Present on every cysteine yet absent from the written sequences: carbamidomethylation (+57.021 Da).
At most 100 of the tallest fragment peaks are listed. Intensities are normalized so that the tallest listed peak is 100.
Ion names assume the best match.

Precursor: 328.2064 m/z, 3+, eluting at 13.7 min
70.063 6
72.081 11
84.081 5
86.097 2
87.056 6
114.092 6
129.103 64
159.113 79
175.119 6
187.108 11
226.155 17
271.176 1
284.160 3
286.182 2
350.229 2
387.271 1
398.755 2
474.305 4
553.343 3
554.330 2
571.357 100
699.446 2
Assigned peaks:
175.119 → y1 +R
387.271 → y3 +VI
474.305 → y4 +S
571.357 → y5 +P
286.182 → y5++
699.446 → y6 +K
350.229 → y6++
398.755 → y7++ +P
187.108 → b2 +SV
284.160 → b3 +P
271.176 → y2-NH3
553.343 → y5-H2O
554.330 → y5-NH3
159.113 → a2
226.155 → int PK
72.081 → V immonium
84.081 → K-NH3 immonium
86.097 → L/I immonium
ID: SVPKPSVIR
Posterior probability: 0.99
Formula: C44H79N13O12 | Calculated monoisotopic mass: 981.5971 Da | Precursor mass error: +0.3 ppm | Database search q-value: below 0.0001 | Order not fixed by the main ion series: S1-V2, V7-I8

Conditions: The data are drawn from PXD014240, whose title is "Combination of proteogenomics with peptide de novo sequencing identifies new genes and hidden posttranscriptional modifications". The sample originates from Sordaria macrospora. Experimental condition: strain: R19027 (wild type); genotype: wild type; genome: PRJNA391581; material: mycelium; time: 7 days; medium: BMM liquid medium; method: trypsin digestion, pH 8. The protein sample was treated with trypsin for digestion.